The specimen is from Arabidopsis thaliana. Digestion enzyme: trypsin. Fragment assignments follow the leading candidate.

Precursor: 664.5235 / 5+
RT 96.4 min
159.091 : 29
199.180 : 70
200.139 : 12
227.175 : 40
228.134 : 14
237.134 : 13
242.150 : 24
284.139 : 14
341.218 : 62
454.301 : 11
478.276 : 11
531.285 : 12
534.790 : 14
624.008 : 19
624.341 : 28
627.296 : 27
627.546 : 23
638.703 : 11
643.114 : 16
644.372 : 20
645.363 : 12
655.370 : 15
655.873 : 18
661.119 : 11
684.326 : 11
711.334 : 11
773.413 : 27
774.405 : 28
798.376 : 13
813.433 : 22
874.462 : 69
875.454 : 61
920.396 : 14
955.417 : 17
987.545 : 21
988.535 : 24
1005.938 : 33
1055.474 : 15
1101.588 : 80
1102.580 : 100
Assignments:
  684.326 y(4)+
  955.417 y(15)++
  1005.938 y(16)++ +T
  1055.474 y(17)++ +V
  242.150 b(2)+ +IQ
  341.218 b(3)+ +V
  478.276 b(4)+ +H
  813.433 b(7)+ +PTH
  661.119 parent-NH3^5
  159.091 Imm-W
Call: IQVHPTHPWLVTADDSDHVSVWNWEH(cam)R - unlikely; else IQVHPTHPWLVTADDSDHVSVWNWE(cam)HR - unlikely
Observed mass: 3317.581 Da